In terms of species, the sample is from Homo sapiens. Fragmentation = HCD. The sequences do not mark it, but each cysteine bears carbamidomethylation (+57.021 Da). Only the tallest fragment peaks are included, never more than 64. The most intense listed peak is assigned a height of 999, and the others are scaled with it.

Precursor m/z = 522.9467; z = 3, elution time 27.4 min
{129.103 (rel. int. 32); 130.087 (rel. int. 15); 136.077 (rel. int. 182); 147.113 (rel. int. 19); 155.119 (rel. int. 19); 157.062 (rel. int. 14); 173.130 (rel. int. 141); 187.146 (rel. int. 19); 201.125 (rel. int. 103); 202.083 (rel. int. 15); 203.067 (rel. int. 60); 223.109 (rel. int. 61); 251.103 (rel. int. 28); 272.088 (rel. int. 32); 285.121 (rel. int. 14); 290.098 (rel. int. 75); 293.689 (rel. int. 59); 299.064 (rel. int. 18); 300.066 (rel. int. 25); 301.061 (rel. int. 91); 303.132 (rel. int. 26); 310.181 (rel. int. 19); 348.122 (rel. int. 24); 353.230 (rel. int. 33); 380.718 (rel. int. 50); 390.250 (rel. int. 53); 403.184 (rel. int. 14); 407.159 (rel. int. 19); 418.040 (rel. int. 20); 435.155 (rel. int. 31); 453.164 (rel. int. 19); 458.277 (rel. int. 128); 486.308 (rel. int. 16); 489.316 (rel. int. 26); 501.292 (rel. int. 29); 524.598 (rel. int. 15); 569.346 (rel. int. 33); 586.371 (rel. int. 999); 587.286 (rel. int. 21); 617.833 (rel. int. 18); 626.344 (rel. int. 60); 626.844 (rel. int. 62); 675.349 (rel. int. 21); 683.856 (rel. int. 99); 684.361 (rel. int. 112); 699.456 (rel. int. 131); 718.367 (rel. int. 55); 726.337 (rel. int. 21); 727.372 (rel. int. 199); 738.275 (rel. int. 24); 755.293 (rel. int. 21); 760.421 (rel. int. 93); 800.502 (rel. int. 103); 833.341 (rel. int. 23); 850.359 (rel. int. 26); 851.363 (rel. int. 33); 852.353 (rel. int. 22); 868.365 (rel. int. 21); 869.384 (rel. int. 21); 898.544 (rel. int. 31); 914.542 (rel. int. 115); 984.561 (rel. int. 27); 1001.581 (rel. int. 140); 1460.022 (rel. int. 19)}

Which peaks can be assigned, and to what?
390.250: y3 +RKS
489.316: y4 +V
586.371: y5 +P
293.689: y5²⁺
699.456: y6 +L
800.502: y7 +T
914.542: y8 +N
1001.581: y9 +S
501.292: y9²⁺
626.344: y11²⁺ +SY
683.856: y12²⁺ +D
727.372: y13²⁺ +S
201.125: b2 +LS
403.184: b4 +DS
868.365: b8
569.346: y5-NH3
984.561: y9-NH3
617.833: y11-NH3²⁺
675.349: y12-NH3²⁺
718.367: y13-H2O²⁺
850.359: b8-H2O
173.130: a2
202.083: internal SN
203.067: internal SD
223.109: internal SY-CO
251.103: internal SY
272.088: internal SDS-H2O
285.121: internal SNT-H2O
290.098: internal SDS
303.132: internal SNT
353.230: internal PVR
453.164: internal SDSY
136.077: imm Y
626.844: y11²⁺ 13C
684.361: y12²⁺ 13C

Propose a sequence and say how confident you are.
* LSDSYSNTLPVRKS (prob. 0.99)

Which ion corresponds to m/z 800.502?
m/z 800.502 is assigned as y7, that is, the last 7 residues (TLPVRKS), charge 1+.

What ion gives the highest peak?
The peak at m/z 586.371 comes from y5, that is, the last 5 residues (PVRKS), charge 1+.

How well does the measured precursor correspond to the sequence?
Compared with the calculated m/z (522.9423), the error amounts to +8.5 ppm.